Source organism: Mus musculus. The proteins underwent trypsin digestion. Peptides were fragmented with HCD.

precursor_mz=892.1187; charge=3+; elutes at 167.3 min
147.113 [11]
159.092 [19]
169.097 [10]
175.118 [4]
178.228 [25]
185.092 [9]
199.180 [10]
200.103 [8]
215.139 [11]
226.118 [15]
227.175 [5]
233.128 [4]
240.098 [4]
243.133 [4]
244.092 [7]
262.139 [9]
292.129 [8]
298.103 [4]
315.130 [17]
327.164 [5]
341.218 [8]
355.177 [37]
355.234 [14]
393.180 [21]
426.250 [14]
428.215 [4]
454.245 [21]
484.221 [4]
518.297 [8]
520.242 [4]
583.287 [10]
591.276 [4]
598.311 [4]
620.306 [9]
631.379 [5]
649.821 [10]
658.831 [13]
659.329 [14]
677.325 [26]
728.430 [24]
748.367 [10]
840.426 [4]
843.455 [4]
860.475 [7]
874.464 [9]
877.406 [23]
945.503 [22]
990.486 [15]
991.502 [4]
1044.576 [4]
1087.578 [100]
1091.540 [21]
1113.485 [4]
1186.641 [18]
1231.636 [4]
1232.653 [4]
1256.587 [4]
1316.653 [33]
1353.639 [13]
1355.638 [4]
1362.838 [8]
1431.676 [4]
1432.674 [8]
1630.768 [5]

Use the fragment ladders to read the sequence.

Converting the precursor at m/z 892.1187 (3+) to neutral mass gives 2673.334 Da.

y ions in order from the C-terminus, measured from water plus a proton (19.018):
y1 147.113: +128.095 = K
y2 262.139: +115.026 = D
y3 393.180: +131.041 = M
y5 620.306: +227.126 = a gap consistent with A + R, or L/I + N, or Q + V
y6 748.367: +128.061 = Q
y7 877.406: +129.039 = E
y8 990.486: +113.080 = L/I
y9 1091.540: +101.054 = T
y11 1316.653: +225.113 = a gap consistent with P + Q
y12 1431.676: +115.023 = D
y14 1630.768: +199.092 = a gap consistent with A + Q
The gap from the last y ion to the whole peptide (MH+) is 1043.57, which corresponds to a stretch that the mass alone does not identify

b series read N-terminus first; origin at a proton (1.007):
b2 227.175: +226.168 = a gap consistent with L/I + L/I
b3 355.234: +128.059 = Q
b4 518.297: +163.063 = Y
b5 631.379: +113.082 = L/I
b7 874.464: +243.085 = a gap consistent with D + Q, or E + N, or G + W
b8 945.503: +71.039 = A
b9 1044.576: +99.073 = V

Reading, N- to C-terminus: <226.168>QYL<243.085>AV<199.092>D<225.113>TLEQ<227.126>MDK (unresolved stretches are given as masses). I and L are not distinguished.

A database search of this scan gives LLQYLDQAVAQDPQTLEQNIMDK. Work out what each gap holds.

LL weighs 226.168, for the gap of 226.168.
DQ weighs 243.086, for the gap of 243.085.
AQ weighs 199.096, for the gap of 199.092.
PQ weighs 225.111, for the gap of 225.113.
NI weighs 227.127, for the gap of 227.126.
The peptide's calculated mass is 2673.332 Da.

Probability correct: 99%
Peak labels:
| m/z | ion |
|---|---|
| 147.113 | y1 |
| 199.180 | a2 |
| 227.175 | b2 |
| 262.139 | y2 |
| 315.130 | internal-DQA |
| 327.164 | internal-PQT |
| 355.234 | b3 |
| 393.180 | y3 |
| 428.215 | internal-LDQA |
| 518.297 | b4 |
| 520.242 | internal-QYLD |
| 620.306 | y5 |
| 631.379 | b5 |
| 649.821 | y11-H2O++ |
| 658.831 | y11++ |
| 659.329 | y11++ isotope |
| 748.367 | y6 |
| 874.464 | b7 |
| 877.406 | y7 |
| 945.503 | b8 |
| 990.486 | y8 |
| 1044.576 | b9 |
| 1091.540 | y9 |
| 1316.653 | y11 |
| 1431.676 | y12 |
| 1630.768 | y14 |